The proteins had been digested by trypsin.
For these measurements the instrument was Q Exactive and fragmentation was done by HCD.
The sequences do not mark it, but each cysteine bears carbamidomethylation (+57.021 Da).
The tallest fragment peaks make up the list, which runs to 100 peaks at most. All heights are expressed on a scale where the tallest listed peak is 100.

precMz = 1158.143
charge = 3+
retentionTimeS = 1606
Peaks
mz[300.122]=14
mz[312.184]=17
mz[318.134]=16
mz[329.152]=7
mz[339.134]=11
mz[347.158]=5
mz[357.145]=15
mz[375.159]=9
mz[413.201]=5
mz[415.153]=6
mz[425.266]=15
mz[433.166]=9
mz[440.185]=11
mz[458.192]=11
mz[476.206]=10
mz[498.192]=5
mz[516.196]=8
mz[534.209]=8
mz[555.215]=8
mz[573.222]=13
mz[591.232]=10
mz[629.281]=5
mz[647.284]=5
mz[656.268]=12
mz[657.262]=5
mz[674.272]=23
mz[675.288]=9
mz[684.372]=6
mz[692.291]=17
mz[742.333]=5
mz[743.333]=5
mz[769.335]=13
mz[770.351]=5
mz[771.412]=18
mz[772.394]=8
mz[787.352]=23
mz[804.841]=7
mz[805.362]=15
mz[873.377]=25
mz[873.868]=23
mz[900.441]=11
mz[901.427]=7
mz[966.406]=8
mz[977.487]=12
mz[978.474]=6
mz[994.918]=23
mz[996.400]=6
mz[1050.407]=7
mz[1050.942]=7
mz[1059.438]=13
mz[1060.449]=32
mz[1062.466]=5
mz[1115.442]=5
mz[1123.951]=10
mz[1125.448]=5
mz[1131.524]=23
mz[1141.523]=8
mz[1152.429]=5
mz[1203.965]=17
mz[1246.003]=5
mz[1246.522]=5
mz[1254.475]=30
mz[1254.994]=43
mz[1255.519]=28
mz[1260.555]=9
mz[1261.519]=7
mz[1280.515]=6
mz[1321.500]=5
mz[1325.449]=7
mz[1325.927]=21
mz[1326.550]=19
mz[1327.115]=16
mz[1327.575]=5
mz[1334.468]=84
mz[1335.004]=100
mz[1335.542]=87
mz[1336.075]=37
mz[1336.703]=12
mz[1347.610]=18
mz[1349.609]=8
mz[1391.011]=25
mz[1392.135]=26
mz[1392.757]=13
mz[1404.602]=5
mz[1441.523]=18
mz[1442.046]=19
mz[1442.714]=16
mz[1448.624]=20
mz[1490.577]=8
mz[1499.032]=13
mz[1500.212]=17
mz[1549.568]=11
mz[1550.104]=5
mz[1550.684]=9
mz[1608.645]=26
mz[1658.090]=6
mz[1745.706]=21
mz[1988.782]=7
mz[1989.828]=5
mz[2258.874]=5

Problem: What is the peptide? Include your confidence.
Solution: GTSETDTICTCEEGWHCTSEACESCVLHR
Assignment confidence: 0.99

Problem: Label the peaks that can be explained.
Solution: y8 = 1060.449 | y20++ = 1254.475 | y13 = 1608.645 | y14++ = 873.377 | b8-H2O = 787.352 | b7-H2O = 674.272 | y16++ = 994.918 | y9 = 1131.524 | y14 = 1745.706 | y12 = 1448.624 | y11 = 1347.610 | y6 = 771.412 | y19++ = 1203.965 | y2 = 312.184 | int TSE = 318.134 | b8 = 805.362 | y3 = 425.266 | b4-H2O = 357.145 | int TSE-H2O = 300.122 | b6-H2O = 573.222 | y17++ = 1059.438 | b5-H2O = 458.192 | y7 = 900.441 | b5 = 476.206 | y18++ = 1123.951 | b6 = 591.232 | b4 = 375.159 | y10 = 1260.555 | y15++ = 966.406 | y24-NH3++ = 1490.577 | y13++ = 804.841 | y17-NH3++ = 1050.942 | y17-H2O++ = 1050.407 | y16 = 1988.782 | y5 = 684.372 | precursor-NH3+++ = 1152.429 | a4 = 347.158 | y20-NH3++ = 1246.003 | y18-NH3++ = 1115.442

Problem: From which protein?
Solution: Tumor necrosis factor receptor superfamily member 5 (CD40, P25942), residues 95 to 123.